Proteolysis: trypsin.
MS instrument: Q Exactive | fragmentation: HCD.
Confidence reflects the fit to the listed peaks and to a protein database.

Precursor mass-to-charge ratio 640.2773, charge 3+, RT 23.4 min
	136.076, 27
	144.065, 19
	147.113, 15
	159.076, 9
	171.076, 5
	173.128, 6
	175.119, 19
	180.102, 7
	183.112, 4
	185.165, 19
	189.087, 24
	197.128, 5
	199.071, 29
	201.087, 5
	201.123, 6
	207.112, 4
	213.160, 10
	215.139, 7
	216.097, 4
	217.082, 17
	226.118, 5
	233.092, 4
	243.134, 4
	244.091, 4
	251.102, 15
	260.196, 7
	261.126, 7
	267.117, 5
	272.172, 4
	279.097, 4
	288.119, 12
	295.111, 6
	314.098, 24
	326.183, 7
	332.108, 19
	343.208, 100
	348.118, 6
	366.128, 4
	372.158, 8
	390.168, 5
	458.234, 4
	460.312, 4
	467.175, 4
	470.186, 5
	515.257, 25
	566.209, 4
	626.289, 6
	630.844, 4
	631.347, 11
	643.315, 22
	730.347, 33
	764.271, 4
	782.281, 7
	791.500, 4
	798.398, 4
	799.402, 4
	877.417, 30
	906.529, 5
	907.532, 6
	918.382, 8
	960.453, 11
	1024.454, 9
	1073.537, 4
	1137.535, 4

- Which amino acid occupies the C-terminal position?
  Arginine (R).

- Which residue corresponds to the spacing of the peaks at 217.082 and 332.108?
  The difference is 115.026, which corresponds to aspartate (D), residue mass 115.027.

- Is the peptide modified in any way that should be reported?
  Yes, oxidation on M9.

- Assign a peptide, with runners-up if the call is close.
  DTDYSAEIM(ox)FSQGDPAR
Est. probability: 0.99

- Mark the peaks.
  136.076 imm(Y), 159.076 internal SA, 175.119 y1, 189.087 a2, 199.071 b2-H2O, 201.087 internal AE, 215.139 internal EI-CO, 216.097 internal SQ, 217.082 b2, 233.092 internal YS-H2O, 243.134 internal EI, 251.102 internal YS, 261.126 internal IM(ox), 267.117 internal M(ox)F-CO, 279.097 internal DY, 288.119 internal SAE, 295.111 internal M(ox)F, 314.098 b3-H2O, 326.183 y3-NH3, 332.108 b3, 343.208 y3, 348.118 internal DYS-H2O, 366.128 internal DYS, 372.158 internal EIM(ox)-H2O, 390.168 internal EIM(ox), 458.234 y4, 467.175 internal TDYS, 515.257 y5, 626.289 y6-NH3, 643.315 y6, 730.347 y7, 764.271 b7-H2O, 782.281 b7, 877.417 y8, 960.453 y9-CH4SO, 1024.454 y9, 1073.537 y10-CH4SO, 1137.535 y10